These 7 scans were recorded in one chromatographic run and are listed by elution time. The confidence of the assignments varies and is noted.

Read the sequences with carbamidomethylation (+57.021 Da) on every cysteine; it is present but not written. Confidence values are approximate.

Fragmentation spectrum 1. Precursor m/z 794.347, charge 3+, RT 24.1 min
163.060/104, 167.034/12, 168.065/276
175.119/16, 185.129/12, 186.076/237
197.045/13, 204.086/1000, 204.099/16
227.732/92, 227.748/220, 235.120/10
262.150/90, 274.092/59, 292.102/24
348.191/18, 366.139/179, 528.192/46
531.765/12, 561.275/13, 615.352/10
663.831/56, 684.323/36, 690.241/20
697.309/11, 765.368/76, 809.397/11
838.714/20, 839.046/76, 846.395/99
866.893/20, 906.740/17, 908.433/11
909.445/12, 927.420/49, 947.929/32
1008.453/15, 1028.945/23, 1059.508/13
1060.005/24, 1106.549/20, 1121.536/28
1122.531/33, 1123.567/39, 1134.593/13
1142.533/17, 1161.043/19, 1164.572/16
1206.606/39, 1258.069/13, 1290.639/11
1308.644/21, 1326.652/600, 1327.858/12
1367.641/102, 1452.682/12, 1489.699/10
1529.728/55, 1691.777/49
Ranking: {"LAYATINDSR carrying about 1257 Da of N-glycan of unsettled composition": "90%"}
Fragment annotation: 168.065 ox HexNAc-2H2O | 175.119 y1 | 185.129 b2 | 186.076 ox HexNAc-H2O | 204.086 ox HexNAc | 262.150 y2 | 348.191 b3 | 366.139 ox HexHexNAc | 528.192 ox Hex2HexNAc | 615.352 b6-H2O | 663.831 Y1²⁺ | 765.368 Y2²⁺ | 846.395 Y3²⁺ | 927.420 Y4²⁺ | 1008.453 Y5²⁺ | 1123.567 Y0 | 1326.652 Y1 | 1529.728 Y2 | 1691.777 Y3

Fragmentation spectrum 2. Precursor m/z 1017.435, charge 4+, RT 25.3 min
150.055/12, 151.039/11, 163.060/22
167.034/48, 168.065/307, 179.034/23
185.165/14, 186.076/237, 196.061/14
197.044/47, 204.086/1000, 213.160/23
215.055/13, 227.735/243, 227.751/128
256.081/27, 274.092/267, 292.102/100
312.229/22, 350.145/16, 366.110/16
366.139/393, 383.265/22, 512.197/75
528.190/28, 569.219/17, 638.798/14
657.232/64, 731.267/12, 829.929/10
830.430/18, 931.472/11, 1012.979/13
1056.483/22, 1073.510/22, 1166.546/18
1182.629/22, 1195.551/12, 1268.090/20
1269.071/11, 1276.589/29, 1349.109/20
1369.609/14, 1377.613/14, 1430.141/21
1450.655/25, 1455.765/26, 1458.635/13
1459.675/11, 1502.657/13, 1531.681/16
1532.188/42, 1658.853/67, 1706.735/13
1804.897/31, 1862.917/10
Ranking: {"VLVAPPSEEANTTK plus an N-glycan near 2611 Da; its composition is open": "90%"}
Fragment annotation: 168.065 ox HexNAc-2H2O | 185.165 a2 | 186.076 ox HexNAc-H2O | 204.086 ox HexNAc | 213.160 b2 | 274.092 ox NeuAc-H2O | 292.102 ox NeuAc | 312.229 b3 | 366.139 ox HexHexNAc | 383.265 b4 | 528.190 ox Hex2HexNAc | 657.232 ox HexHexNAcNeuAc | 829.929 Y1²⁺ | 830.430 Y1²⁺ 13C | 931.472 Y2²⁺ | 1056.483 y10-NH3 | 1073.510 y10 | 1455.765 Y0 | 1658.853 Y1

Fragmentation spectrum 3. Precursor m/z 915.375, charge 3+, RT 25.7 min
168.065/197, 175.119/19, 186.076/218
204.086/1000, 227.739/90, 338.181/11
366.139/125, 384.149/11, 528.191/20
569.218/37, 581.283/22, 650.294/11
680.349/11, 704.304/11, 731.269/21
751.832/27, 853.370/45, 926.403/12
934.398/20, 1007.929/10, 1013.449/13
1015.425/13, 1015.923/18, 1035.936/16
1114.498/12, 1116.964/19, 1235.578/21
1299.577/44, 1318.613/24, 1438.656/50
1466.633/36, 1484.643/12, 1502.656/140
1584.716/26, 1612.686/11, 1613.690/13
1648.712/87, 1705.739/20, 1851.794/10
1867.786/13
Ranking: {"N[Glycan:HexNAc4Hex3Fuc1]ATGM[Oxidation]EVGWYR": "90%"}
Monoisotopic mass: 2743.1052 Da
Explained intensity: 84%
Fragment annotation: 168.065 ox HexNAc-2H2O | 175.119 y1 | 186.076 ox HexNAc-H2O | 204.086 ox HexNAc | 338.181 y2 | 366.139 ox HexHexNAc | 528.191 ox Hex2HexNAc | 581.283 y4 | 650.294 Y0²⁺ | 680.349 y5 | 751.832 Y1²⁺ | 853.370 Y2²⁺ | 926.403 Y2+Fuc²⁺ | 934.398 Y3²⁺ | 1013.449 y8 | 1015.425 Y4²⁺ | 1015.923 Y4²⁺ 13C | 1114.498 y9 | 1299.577 Y0 | 1502.656 Y1 | 1648.712 Y1+Fuc | 1705.739 Y2 | 1851.794 Y2+Fuc | 1867.786 Y3

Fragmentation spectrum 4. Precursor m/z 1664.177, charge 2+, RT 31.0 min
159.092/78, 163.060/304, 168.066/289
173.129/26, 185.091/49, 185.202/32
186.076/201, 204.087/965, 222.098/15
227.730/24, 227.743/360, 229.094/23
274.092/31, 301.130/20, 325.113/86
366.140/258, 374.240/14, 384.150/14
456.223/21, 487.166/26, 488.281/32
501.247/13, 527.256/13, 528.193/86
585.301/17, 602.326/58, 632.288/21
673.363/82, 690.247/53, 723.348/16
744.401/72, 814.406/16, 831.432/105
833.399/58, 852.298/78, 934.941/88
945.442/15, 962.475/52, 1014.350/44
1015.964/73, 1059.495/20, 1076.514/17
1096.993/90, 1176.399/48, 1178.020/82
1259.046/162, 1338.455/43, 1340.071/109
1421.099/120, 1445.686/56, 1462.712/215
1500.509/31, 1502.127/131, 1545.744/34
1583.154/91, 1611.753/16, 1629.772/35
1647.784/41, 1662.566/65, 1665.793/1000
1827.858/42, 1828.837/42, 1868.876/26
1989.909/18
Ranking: {"SLWN[Glycan:HexNAc2Hex9]MSAANNNIK": "90%"}
Monoisotopic mass: 3326.3376 Da
Explained intensity: 65%
Fragment annotation: 159.092 Imm-W | 168.066 ox HexNAc-2H2O | 173.129 a2 | 186.076 ox HexNAc-H2O | 204.087 ox HexNAc | 229.094 int(NN) | 301.130 int(WN) | 366.140 ox HexHexNAc | 374.240 y3 | 456.223 int(NNNI) | 488.281 y4 | 501.247 b4 | 528.193 ox Hex2HexNAc | 585.301 y5-NH3 | 602.326 y5 | 632.288 b5 | 673.363 y6 | 744.401 y7 | 814.406 y8-NH3 | 831.432 y8 | 833.399 Y1²⁺ | 934.941 Y2²⁺ | 945.442 y9-NH3 | 962.475 y9 | 1015.964 Y3²⁺ | 1059.495 y10-NH3 | 1076.514 y10 | 1096.993 Y4²⁺ | 1178.020 Y5²⁺ | 1462.712 Y0 | 1665.793 Y1 | 1868.876 Y2

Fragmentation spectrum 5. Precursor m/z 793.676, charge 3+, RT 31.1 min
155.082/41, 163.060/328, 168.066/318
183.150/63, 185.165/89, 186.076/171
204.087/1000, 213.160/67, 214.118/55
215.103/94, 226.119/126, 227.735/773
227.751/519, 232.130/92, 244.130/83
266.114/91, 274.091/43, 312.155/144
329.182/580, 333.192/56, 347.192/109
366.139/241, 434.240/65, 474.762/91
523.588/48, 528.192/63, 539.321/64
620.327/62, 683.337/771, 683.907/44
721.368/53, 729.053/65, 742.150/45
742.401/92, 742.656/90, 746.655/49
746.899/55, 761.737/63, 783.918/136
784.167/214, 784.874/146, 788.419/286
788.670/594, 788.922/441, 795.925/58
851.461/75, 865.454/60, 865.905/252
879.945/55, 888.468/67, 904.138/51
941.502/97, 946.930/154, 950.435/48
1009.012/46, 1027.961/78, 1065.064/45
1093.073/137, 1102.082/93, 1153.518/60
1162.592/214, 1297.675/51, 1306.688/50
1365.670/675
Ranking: {"VIN[Glycan:HexNAc2Hex5]DTWTWK": "90%"}
Monoisotopic mass: 2378.0047 Da
Explained intensity: 41%
Fragment annotation: 168.066 ox HexNAc-2H2O | 185.165 a2 | 186.076 ox HexNAc-H2O | 204.087 ox HexNAc | 213.160 b2 | 333.192 y2 | 366.139 ox HexHexNAc | 434.240 y3 | 523.588 Y2³⁺ | 528.192 ox Hex2HexNAc | 683.337 Y1²⁺ | 721.368 y5 | 784.874 Y2²⁺ | 865.905 Y3²⁺ | 946.930 Y4²⁺ | 950.435 y7 | 1027.961 Y5²⁺ | 1162.592 Y0 | 1365.670 Y1

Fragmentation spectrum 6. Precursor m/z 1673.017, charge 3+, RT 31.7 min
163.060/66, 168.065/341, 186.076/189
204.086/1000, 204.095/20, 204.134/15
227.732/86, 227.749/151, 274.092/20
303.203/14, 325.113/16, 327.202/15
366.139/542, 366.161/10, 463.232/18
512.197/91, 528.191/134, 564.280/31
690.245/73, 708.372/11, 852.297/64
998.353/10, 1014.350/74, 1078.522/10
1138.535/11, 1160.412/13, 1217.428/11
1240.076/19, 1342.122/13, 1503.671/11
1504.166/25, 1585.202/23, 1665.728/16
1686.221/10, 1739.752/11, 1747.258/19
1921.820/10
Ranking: {"VINFYAGANQSMNVTCVGK carrying about 2944 Da of N-glycan of unsettled composition": "90%"}
Fragment annotation: 168.065 ox HexNAc-2H2O | 186.076 ox HexNAc-H2O | 204.086 ox HexNAc | 204.134 y2 | 274.092 ox NeuAc-H2O | 303.203 y3 | 327.202 b3 | 366.139 ox HexHexNAc | 463.232 y4 | 512.197 ox HexHexNAcFuc | 528.191 ox Hex2HexNAc | 564.280 y5 | 708.372 b6 | 1078.522 b10 | 1138.535 Y1²⁺ | 1240.076 Y2²⁺

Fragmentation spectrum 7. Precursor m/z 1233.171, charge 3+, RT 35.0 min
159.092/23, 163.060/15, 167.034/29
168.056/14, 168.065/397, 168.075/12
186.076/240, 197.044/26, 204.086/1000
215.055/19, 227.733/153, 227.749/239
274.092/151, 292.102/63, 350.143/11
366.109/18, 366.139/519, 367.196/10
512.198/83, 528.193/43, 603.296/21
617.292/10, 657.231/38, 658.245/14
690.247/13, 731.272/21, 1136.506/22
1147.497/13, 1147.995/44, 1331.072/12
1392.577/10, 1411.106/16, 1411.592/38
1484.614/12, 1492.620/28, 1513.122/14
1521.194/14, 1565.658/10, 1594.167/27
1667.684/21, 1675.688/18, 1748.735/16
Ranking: no peptide assigned

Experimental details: Digest: trypsin. Peptides were fragmented with HCD.